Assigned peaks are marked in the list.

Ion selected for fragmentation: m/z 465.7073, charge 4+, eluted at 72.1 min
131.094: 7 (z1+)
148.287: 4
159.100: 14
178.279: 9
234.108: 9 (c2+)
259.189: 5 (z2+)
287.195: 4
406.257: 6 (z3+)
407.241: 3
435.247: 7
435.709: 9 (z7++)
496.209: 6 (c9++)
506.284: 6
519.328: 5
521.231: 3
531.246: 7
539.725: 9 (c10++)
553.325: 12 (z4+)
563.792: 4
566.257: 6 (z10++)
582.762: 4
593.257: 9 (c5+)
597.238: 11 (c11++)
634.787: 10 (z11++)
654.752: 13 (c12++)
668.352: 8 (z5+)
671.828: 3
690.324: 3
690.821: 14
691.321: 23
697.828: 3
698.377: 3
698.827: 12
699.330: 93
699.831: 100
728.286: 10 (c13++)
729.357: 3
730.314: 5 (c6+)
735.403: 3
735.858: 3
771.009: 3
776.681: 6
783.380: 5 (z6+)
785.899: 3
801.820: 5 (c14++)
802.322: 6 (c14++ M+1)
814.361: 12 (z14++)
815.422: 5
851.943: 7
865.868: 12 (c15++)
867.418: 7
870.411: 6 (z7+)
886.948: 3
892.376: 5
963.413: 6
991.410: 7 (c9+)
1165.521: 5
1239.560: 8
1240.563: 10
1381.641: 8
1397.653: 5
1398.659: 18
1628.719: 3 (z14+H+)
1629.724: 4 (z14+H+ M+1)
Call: ESDPFHSSSSDDFFKK
P(correct): 0.99
Next best: -
Theoretical neutral mass: 1858.8010 Da
Cleavages seen: 10 of 15
Taxon: Mus musculus
Precursor neutral mass: 1858.800 Da
Order not fixed by the main ion series: E1-S2, D3-F5

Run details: The sample comes from Mus musculus. Recorded for this sample: material: hippocampal synaptosomes; treatment: DSSO cross-linking. The peptides come from proteins digested with trypsin. Fragmentation: ETD; instrument: LTQ Orbitrap.